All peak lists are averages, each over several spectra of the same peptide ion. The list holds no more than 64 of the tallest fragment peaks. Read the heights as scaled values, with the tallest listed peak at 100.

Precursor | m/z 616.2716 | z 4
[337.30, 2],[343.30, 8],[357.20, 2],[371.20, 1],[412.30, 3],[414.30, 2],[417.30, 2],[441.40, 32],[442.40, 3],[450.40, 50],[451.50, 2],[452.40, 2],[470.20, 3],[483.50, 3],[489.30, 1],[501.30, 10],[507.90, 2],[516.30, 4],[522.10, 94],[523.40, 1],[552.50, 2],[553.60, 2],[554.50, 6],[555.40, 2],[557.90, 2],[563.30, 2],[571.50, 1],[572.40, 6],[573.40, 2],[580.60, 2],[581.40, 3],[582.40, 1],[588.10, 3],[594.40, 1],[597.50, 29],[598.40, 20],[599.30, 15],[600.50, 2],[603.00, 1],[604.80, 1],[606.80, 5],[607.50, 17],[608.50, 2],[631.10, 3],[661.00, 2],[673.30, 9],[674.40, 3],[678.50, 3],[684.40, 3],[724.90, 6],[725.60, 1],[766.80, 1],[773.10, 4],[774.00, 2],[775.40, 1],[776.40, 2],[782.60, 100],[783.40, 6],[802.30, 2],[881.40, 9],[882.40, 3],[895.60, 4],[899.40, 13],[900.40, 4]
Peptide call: TDQHGKPHC[Carbamidomethyl]VC[Carbamidomethyl]QDPETC[Carbamidomethyl]PPAK
ID confidence: 99%
Not ruled out: none
Backbone bonds with an ion: 5 of 20
From protein: SPARC-like protein 1 (Sparcl1, P24054)
Residues: 416-436
Species: Rattus norvegicus
Assignments:
[337.30, 2] none,[343.30, 8] none,[357.20, 2] none,[371.20, 1] none,[412.30, 3] y4,[414.30, 2] none,[417.30, 2] none,[441.40, 32] none,[442.40, 3] none,[450.40, 50] y8 2+,[451.50, 2] none,[452.40, 2] none,[470.20, 3] none,[483.50, 3] none,[489.30, 1] none,[501.30, 10] none,[507.90, 2] none,[516.30, 4] none,[522.10, 94] b13 3+ or b5-NH3,[523.40, 1] none,[552.50, 2] none,[553.60, 2] none,[554.50, 6] none,[555.40, 2] none,[557.90, 2] none,[563.30, 2] none,[571.50, 1] none,[572.40, 6] none,[573.40, 2] none,[580.60, 2] none,[581.40, 3] none,[582.40, 1] none,[588.10, 3] none,[594.40, 1] none,[597.50, 29] b15 3+,[598.40, 20] none,[599.30, 15] none,[600.50, 2] none,[603.00, 1] none,[604.80, 1] none,[606.80, 5] none,[607.50, 17] none,[608.50, 2] none,[631.10, 3] none,[661.00, 2] none,[673.30, 9] y6,[674.40, 3] y6 isotope,[678.50, 3] none,[684.40, 3] none,[724.90, 6] b12 2+,[725.60, 1] none,[766.80, 1] none,[773.10, 4] none,[774.00, 2] none,[775.40, 1] none,[776.40, 2] none,[782.60, 100] b13 2+,[783.40, 6] none,[802.30, 2] y7,[881.40, 9] y8-H2O,[882.40, 3] none,[895.60, 4] b15 2+,[899.40, 13] y8,[900.40, 4] y8 isotope

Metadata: Sample from Rattus norvegicus. Tandem mass spectra were obtained by CID. Fragment tolerance: 0.5 m/z.